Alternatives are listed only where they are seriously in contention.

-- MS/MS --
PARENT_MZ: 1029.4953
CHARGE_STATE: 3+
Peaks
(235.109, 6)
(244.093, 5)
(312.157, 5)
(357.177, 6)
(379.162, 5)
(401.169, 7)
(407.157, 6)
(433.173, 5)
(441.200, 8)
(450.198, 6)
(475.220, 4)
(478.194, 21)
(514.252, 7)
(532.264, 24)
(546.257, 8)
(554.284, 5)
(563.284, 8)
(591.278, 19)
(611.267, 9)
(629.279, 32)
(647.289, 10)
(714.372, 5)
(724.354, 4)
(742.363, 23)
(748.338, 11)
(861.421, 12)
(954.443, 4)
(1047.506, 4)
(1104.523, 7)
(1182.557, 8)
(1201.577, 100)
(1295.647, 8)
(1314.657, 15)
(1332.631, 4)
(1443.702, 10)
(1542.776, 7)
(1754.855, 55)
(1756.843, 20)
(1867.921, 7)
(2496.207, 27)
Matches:
* AGDYALPSSEIDIPDVELPGWLTN[+0.9840]GHYR	0.99
Formula: C139H204N34O46; Theoretical neutral mass: 3085.4669 Da; Precursor mass error: -0.9 ppm; Share of listed intensity explained: 81%; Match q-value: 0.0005; Protein: GM2 ganglioside activator (gm2a, Q568N7); Residues: 147-174; Organism: Danio rerio; Measured neutral mass: 3085.464 Da
Peak labels: 1201.58 is y10; 1754.86 is y15; 629.28 is PSSEID internal; 2496.21 is y22; 532.26 is y4; 478.19 is b5; 591.28 is b6; 1314.66 is y11; 861.42 is y7; 748.34 is y6; 1443.70 is y12; 647.29 is y5; 441.20 is DIPD internal; 563.28 is a6; 514.25 is y4-H2O; 1104.52 is b11; 1867.92 is y16; 401.17 is PSSE internal; 1542.78 is y13; 235.11 is YA internal; 407.16 is b4; 450.20 is a5; 244.09 is b3; 554.28 is PDVEL internal; 379.16 is a4; 312.16 is PDV internal; 1332.63 is b13; 1047.51 is y8

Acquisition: The sample was prepared from Danio rerio. Experimental condition: material: regenerating mandible tissue. Digested with trypsin. Instrument of acquisition: Q Exactive HF. Fragments with a clear isotope pattern were recalculated as singly charged ions.